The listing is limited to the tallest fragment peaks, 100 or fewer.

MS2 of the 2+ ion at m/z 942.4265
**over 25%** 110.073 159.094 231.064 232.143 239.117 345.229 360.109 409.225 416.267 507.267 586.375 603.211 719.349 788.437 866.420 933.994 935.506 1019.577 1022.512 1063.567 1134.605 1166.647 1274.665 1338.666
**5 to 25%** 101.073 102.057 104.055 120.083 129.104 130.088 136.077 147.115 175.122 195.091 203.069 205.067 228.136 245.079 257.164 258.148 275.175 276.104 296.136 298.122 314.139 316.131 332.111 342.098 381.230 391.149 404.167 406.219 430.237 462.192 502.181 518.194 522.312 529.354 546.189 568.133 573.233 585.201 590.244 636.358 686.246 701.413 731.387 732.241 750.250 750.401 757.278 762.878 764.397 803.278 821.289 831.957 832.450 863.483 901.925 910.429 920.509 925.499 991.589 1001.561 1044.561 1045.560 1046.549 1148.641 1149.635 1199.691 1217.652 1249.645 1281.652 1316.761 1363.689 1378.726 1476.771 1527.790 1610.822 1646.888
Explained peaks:
y1 +R 175.122
y2 +G 232.143
y3 +L 345.229
y4 +A 416.267
y5 +I 529.354
y6 +G 586.375
y8 +SD 788.437
y9 +F 935.506
y10 +Q 1063.567
y11 +A 1134.605
y12 +M(ox) 1281.652
y13 +G 1338.666
y14^2 +W 762.878
b2 +DD 231.064
b3 +E 360.109
b4 +W 546.189
b5 +G 603.211
b6 +M(ox) 750.250
b7 +A 821.289
y10-18 1045.560
y10-17 1046.549
y12-64 1217.652
y13-64 1274.665
b3-18 342.098
b5-18 585.201
b6-64 686.246
b6-18 732.241
b7-18 803.278
a2 203.069
a3 332.111
a4 518.194
prec-64^2 910.429
internal GM(ox) 205.067
internal DE 245.079
internal GM(ox)A 276.104
internal EW-18 298.122
internal EW 316.131
internal WGM(ox) 391.149
internal GM(ox)AQ 404.167
Q immonium 101.073
E immonium 102.057
M immonium 104.055
F immonium 120.083
W immonium 159.094
Possible peptides:
1. DDEWGM(ox)AQFSDGIALGR (confident)
Elemental formula: C80H118N22O29S | Error: +12.1 ppm | Cleavages seen: 14 of 16 | Neutral mass: 1882.838 Da | Stretches of unproven order: S10-D11
Another precursor seems to contribute: HTGILNNLGVFPDTMQK/2 at m/z 943.00, with y1 147.115, b2 239.117, y2 275.175, y3 406.219, b4 409.225, y4 507.267, b5 522.312, b6 636.358, y6 719.349, b7 750.401, b8 863.483, y7 866.420, b9 920.509, b10 1019.577, y9 1022.512, b11 1166.647, y11 1249.645, y12 1363.689, b13 1378.726, y13 1476.771, b15 1610.822, y15 1646.888

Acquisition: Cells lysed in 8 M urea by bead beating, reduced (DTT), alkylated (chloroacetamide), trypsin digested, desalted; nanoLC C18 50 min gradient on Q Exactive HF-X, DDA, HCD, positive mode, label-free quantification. Recorded for this sample: material: bacterial cells; medium: meat simulation medium; time: exponential growth phase. The proteins were cleaved with trypsin. Fragmentation was carried out by HCD, with Q Exactive HF-X as the instrument.